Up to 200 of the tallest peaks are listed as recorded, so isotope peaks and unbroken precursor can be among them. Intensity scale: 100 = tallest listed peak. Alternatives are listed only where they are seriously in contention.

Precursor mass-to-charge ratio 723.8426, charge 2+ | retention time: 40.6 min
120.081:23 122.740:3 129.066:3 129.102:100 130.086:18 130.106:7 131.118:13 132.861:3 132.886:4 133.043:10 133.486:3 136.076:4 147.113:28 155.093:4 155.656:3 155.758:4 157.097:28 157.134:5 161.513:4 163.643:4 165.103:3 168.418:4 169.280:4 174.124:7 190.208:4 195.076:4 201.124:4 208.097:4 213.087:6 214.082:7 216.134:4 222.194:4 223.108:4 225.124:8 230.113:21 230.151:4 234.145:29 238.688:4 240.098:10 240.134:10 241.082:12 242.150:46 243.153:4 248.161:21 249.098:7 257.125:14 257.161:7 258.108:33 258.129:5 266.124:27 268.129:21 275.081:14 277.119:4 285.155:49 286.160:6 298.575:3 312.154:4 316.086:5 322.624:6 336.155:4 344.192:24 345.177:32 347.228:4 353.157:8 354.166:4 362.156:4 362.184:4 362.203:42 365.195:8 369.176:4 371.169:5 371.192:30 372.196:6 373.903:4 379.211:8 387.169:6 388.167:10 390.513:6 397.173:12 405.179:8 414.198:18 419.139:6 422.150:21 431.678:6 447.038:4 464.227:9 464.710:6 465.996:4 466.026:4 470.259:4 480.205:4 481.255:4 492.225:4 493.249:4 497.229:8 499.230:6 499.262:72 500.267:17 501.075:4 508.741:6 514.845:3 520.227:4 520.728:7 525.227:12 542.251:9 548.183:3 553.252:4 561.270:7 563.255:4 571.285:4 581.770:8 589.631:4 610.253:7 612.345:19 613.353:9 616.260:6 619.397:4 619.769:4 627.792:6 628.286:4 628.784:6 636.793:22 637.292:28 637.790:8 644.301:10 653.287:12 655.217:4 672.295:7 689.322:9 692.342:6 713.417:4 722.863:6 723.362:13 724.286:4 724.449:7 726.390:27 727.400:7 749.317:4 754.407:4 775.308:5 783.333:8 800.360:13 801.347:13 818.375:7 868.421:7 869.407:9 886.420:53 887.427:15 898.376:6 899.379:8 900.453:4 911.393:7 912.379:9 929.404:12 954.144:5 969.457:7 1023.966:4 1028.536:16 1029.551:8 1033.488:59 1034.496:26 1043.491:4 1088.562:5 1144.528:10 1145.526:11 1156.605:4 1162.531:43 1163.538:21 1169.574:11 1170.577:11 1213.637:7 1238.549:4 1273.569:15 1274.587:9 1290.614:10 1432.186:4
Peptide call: [Carbamyl]-IQEFC[Carbamidomethyl]NLHQSK [very high]
Modifications: carbamylation on the N-terminus and carbamidomethylation on C5 | Formula: C61H95N19O20S | Theoretical neutral mass: 1445.6721 Da | Precursor mass error: -1.0 ppm | Protein match: Cytosolic Fe-S cluster assembly factor NUBP1 (NUBP1, P53384) | Stretches of unproven order: none
Peak identities:
* 120.08 = F immonium
* 129.10 = a1
* 130.09 = y1-NH3
* 130.11 = a1 13C
* 133.04 = C(cam) immonium
* 147.11 = y1
* 157.10 = b1
* 216.13 = y2-H2O
* 230.11 = QE-CO internal
* 234.15 = y2
* 240.10 = QE-H2O internal
* 257.16 = a2
* 258.11 = QE internal
* 266.12 = HQ internal
* 268.13 = b2-NH3
* 275.08 = C[Carbamidomethyl]N internal
* 277.12 = EF internal
* 285.16 = b2
* 286.16 = b2 13C
* 344.19 = y3-H2O
* 345.18 = y3-NH3
* 353.16 = HQS internal
* 362.20 = y3
* 365.20 = NLH internal
* 379.21 = LHQ internal
* 387.17 = QEF-H2O internal
* 388.17 = C[Carbamidomethyl]NL internal
* 397.17 = b3-NH3
* 405.18 = QEF internal
* 414.20 = b3
* 422.15 = FC[Carbamidomethyl]N internal
* 481.26 = y4-H2O
* 493.25 = NLHQ internal
* 499.26 = y4
* 500.27 = y4 13C
* 525.23 = C[Carbamidomethyl]NLH internal
* 561.27 = b4
* 581.77 = y9^2+
* 612.35 = y5
* 613.35 = y5 13C
* 636.79 = y10-H2O^2+
* 637.29 = y10-H2O^2+ 13C
* 637.79 = y10-H2O^2+ 13C2
* 726.39 = y6
* 727.40 = y6 13C
* 886.42 = y7
* 887.43 = y7 13C
* 1033.49 = y8
* 1034.50 = y8 13C
* 1144.53 = y9-H2O
* 1145.53 = y9-H2O 13C
* 1162.53 = y9
* 1163.54 = y9 13C
* 1273.57 = y10-NH3

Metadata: Sample from Homo sapiens. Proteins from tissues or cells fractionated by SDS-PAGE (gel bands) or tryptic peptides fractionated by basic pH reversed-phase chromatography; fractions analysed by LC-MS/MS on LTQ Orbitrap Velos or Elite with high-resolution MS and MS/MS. Sample details: clinical group: histologically normal; time: adult; material: monocytes; extract: basic reversed-phase peptide fractionation; method: basic reversed-phase fractionation, LTQ Orbitrap Elite; fraction: 09. Digestion protease: trypsin. Fragmentation: HCD.